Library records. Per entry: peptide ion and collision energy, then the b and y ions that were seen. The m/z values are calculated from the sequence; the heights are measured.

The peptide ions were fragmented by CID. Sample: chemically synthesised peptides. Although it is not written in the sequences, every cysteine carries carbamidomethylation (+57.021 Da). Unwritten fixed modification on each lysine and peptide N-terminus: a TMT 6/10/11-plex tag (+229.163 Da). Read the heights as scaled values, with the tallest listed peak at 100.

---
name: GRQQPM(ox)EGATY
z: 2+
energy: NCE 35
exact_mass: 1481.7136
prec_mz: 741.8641
productMz: [283.13,287.19,411.19,443.29,472.25,536.77,540.23,565.28,571.35,598.77,600.80,651.33,687.27,699.41,784.32,796.46,943.50,1040.44,1072.54,1129.56,1200.60,1301.65]
rel: [13.0,1.4,1.4,11.6,14.5,95.7,4.3,20.3,7.2,2.9,71.0,100.0,7.2,10.1,2.9,1.4,8.7,1.4,8.7,4.3,13.0,1.4]
assignment: ["y2+","b1+","y4+","b2+","b6++","b7++","y5+","b8++","b3+","y10++","b9++","b10++","y6+","b4+","y7+","b5+","b6+","y9+","b7+","b8+","b9+","b10+"]

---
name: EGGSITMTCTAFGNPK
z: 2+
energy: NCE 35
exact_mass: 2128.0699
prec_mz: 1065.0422
productMz: [359.21,376.28,416.23,473.33,560.29,562.29,587.37,644.39,673.37,728.86,774.42,791.46,862.50,885.94,905.46,963.55,1006.51,1123.58,1166.54,1224.62,1267.59,1338.62,1355.66,1456.71,1485.69,1542.71,1569.80,1656.83,1713.85,1753.81,1770.87]
rel: [9.0,14.0,6.0,100.0,26.0,3.0,10.0,35.0,26.0,2.0,33.0,33.0,21.0,1.0,25.0,21.0,20.0,21.0,12.0,34.0,17.0,27.0,21.0,30.0,29.0,12.0,8.0,66.0,2.0,7.0,10.0]
assignment: ["b1+","y1+","b2+","y2+","b4+","y8++","y3+","y4+","b5+","y11++","b6+","y5+","y6+","y15++","b7+","y7+","b8+","y8+","b9+","y9+","b10+","b11+","y10+","y11+","b12+","b13+","y12+","y13+","y14+","b15+","y15+"]

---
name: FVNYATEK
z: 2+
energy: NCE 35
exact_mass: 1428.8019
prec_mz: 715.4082
productMz: [376.28,377.24,420.74,476.31,477.76,505.32,527.29,590.35,606.37,677.40,753.41,824.45,840.47,925.50,954.51,1053.58,1054.54]
rel: [72.0,95.0,1.0,56.0,11.0,27.0,3.0,57.0,65.0,88.0,54.0,43.0,51.0,22.0,100.0,83.0,77.0]
assignment: ["y1+","b1+","y5++","b2+","y6++","y2+","y7++","b3+","y3+","y4+","b4+","b5+","y5+","b6+","y6+","y7+","b7+"]

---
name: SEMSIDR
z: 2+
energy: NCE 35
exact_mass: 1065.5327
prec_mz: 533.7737
productMz: [175.12,290.15,317.20,375.68,403.23,446.24,490.26,577.29,621.30,664.32,750.35,777.40,892.43]
rel: [25.0,1.0,5.0,3.0,2.0,21.0,9.0,10.0,20.0,23.0,6.0,17.0,100.0]
assignment: ["y1+","y2+","b1+","y6++","y3+","b2+","y4+","b3+","y5+","b4+","y6+","b5+","b6+"]

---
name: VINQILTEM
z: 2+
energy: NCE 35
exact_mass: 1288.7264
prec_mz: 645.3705
productMz: [279.10,329.24,380.15,442.32,493.23,556.37,606.32,684.42,797.51,848.42,910.59,961.50,1011.64,1140.68]
rel: [27.3,9.1,36.4,18.2,22.7,72.7,22.7,9.1,45.5,9.1,100.0,4.5,86.4,9.1]
assignment: ["y2+","b1+","y3+","b2+","y4+","b3+","y5+","b4+","b5+","y7+","b6+","y8+","b7+","b8+"]